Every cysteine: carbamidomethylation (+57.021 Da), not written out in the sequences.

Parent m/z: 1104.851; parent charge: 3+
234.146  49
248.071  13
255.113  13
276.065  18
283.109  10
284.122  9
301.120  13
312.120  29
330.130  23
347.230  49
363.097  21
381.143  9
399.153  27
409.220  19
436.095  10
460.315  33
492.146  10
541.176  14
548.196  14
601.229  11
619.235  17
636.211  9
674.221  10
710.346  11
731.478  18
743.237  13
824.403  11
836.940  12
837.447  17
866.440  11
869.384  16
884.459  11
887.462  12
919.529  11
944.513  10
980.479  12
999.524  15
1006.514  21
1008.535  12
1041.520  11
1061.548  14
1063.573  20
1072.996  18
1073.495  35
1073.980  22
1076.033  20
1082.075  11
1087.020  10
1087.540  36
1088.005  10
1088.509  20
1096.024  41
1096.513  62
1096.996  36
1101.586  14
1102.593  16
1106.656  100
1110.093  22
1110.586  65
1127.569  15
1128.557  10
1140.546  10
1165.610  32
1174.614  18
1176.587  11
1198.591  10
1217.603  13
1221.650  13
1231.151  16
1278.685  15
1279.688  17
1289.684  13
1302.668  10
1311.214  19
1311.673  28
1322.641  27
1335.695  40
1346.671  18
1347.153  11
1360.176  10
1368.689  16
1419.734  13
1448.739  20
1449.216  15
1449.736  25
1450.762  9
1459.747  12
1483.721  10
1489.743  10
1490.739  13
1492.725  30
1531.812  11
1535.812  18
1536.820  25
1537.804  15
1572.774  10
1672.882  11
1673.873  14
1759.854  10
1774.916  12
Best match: EAESCDCLQGFQ[Deamidated]LTHSLGGGTGSGMGTLLLSK
Est. probability: 45%
Other candidates: EAESCDCLQGFQ[Deamidated]LTHSLGGGTGSGMGTLLISK (prob. 45%)
Observed mass: 3311.531 Da
Peaks accounted for under the best match: {"1110.586": "y23++", "347.230": "y3", "234.146": "y2", "1335.695": "y15", "460.315": "y4", "1165.610": "y24-H2O++", "312.120": "b3-H2O", "399.153": "b4-H2O", "1536.820": "y17 13C", "330.130": "b3", "363.097": "internal SCD", "1063.573": "y11", "1535.812": "y17", "731.478": "y7", "1174.614": "y24++", "1279.688": "y14 13C", "837.447": "y18++ 13C", "1231.151": "y25++", "1368.689": "y27++", "1278.685": "y14", "999.524": "y21-H2O++", "1673.873": "y18 13C", "1101.586": "y23-H2O++", "1221.650": "y13", "1008.535": "y21++", "836.940": "y18++", "887.462": "y19++", "1082.075": "y22++", "919.529": "y9", "1672.882": "y18", "1302.668": "y26-NH3++", "674.221": "b6-H2O", "1360.176": "y27-NH3++", "436.095": "internal CDC"}

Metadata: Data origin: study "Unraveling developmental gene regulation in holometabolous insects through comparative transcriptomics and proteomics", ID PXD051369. The sample comes from Bombyx mori. Experimental condition: material: whole animal; time: pupa, day 3 post-pupation; stage: pupa. Protease used: trypsin. Fragment spectra were generated by HCD and measured on Orbitrap Exploris 480.